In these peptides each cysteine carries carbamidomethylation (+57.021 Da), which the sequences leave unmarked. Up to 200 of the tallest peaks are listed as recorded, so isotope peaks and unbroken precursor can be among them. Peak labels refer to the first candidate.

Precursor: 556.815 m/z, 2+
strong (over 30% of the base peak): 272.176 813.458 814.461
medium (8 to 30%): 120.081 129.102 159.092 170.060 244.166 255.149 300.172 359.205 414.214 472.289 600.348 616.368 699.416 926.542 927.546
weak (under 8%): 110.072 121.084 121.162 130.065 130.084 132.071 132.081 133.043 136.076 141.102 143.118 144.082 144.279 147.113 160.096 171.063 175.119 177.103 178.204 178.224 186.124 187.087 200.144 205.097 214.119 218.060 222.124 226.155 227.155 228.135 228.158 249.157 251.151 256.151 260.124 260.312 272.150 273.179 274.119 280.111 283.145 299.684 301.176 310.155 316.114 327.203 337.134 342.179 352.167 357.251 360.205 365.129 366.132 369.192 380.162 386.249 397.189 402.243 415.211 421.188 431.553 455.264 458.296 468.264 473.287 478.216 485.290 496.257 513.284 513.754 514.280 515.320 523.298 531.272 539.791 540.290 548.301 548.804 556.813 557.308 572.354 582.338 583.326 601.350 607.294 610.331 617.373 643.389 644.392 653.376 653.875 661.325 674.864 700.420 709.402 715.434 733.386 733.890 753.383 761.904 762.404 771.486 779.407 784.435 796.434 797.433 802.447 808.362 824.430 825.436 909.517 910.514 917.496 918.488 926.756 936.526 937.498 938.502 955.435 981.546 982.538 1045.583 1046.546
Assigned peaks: y(7) 813.458, y(2) 272.176, y(7) iso1 814.461, y(5) 600.348, y(8) 926.542, imm. W 159.092, y(6) 699.416, b(2) 300.172, y(4) 472.289, y(3) 359.205, y(8) iso1 927.546, b(3) 414.214, y(5) iso1 601.350, y(6) iso1 700.420, y(2) iso1 273.179, prec-NH3²⁺ 548.301, b(3)-NH3 397.189, prec-NH3²⁺ iso1 548.804, y(7)-NH3 796.434, int. NV-CO 186.124, b(7)-NH3 824.430, y(8)-NH3 909.517, y(3)-NH3 342.179, y(5)-NH3 583.326, int. NV 214.119, y(4)-NH3²⁺ 228.135, y(1) 175.119, a(4) 485.290, b(4)-NH3 496.257, b(4) 513.284, y(5)-H2O 582.338, y(3) iso1 360.205, imm. W iso1 160.096, prec²⁺ 556.813, y(7)-NH3 iso1 797.433, y(4)-NH3 455.264, b(2) iso1 301.176, int. LNV 327.203, y(8)-NH3 iso1 910.514, b(7)-NH3 iso1 825.436
Peptide call: WLNVQLSPR - 99%
Intensity explained: 62%
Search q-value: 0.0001
Residues whose order the peaks leave open: none
Apparently also in the isolation window: FGCFLKDSVTGTLPK (3+), giving y(1) 147.113, b(2) 205.097, y(2) 244.166, y(3) 357.251, b(3) 365.129, y(4) 458.296, y(5) 515.320, y(6) 616.368, y(7) 715.434, y(9) 917.496, b(8) 955.435

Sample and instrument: Organism(s): Macaca mulatta. Experimental condition: material: depleted plasma; health: cortical injury of primary motor cortex; time: 14 days after injury (before second infusion). Digestion: trypsin. The spectra come from Orbitrap Fusion Lumos, and fragmentation was by HCD.